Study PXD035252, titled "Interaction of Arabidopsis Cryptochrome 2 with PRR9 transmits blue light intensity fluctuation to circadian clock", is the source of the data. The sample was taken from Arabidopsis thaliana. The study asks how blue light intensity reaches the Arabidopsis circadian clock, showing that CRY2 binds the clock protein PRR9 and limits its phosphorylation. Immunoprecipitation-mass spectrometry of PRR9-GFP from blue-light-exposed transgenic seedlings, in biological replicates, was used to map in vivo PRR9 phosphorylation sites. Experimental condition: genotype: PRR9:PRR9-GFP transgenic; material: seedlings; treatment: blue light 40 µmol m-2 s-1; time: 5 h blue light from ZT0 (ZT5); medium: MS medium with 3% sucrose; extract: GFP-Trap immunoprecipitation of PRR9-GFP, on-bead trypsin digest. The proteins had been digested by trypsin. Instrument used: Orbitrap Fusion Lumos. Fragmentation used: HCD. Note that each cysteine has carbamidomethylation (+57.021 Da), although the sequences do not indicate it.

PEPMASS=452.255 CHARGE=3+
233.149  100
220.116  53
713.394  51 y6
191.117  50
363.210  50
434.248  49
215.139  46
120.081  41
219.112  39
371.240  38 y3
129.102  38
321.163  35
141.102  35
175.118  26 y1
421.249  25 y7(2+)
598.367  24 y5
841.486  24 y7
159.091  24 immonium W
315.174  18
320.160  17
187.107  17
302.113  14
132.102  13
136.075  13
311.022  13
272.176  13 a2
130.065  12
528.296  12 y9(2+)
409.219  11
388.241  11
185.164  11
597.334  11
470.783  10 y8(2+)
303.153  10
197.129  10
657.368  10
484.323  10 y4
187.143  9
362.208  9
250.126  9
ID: LWDVKDNLPVR (confidence 0.99)
Modified residues: none
Formula: C62H99N17O17
Calculated mass: 1353.7405 Da
Intensity explained: 25%
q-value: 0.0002
Measured neutral mass: 1353.743 Da
Residues whose order the peaks leave open: L1-W2, P9-V10